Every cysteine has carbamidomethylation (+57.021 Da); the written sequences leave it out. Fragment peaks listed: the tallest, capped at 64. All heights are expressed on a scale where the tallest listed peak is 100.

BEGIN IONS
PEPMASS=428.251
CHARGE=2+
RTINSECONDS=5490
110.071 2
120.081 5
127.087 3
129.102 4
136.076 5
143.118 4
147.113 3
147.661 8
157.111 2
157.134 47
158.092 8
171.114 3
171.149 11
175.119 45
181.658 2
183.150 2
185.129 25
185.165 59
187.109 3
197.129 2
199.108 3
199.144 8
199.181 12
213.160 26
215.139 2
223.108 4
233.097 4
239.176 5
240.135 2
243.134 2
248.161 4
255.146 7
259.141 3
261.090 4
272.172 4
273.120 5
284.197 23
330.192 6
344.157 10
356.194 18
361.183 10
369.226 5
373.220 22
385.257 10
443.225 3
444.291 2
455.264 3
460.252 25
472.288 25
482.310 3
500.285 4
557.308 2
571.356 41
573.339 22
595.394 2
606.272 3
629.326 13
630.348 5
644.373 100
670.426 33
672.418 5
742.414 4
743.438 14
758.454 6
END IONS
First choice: LLEDLPR
P(correct): 90%
Alternatives: none close
PTMs: none
Calculated monoisotopic mass: 854.4862 Da
Explained intensity: 14%
Protein: ESX-3 secretion system protein EccD3 (eccD3, P9WNQ3)
Location: 312-318
Taxon: Mycobacterium tuberculosis
Stretches of unproven order: none
Explained peaks: y1-NH3 158.092, y1 175.119, a2 199.181, y2-NH3 255.146, y2 272.172, y3 385.257, y4 500.285, y5 629.326, y6 742.414
Probably mixed in: LVALVADR (2+, m/z 428.77): b2 213.160, b3 284.197, y3 361.183, y4 460.252, y5 573.339, y6 644.373, y7 743.438

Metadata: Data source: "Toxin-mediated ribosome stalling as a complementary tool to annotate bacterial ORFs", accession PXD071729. The material is from Mycobacterium tuberculosis H37Rv. Proteolysis was carried out with trypsin. The spectra were recorded on Orbitrap Eclipse.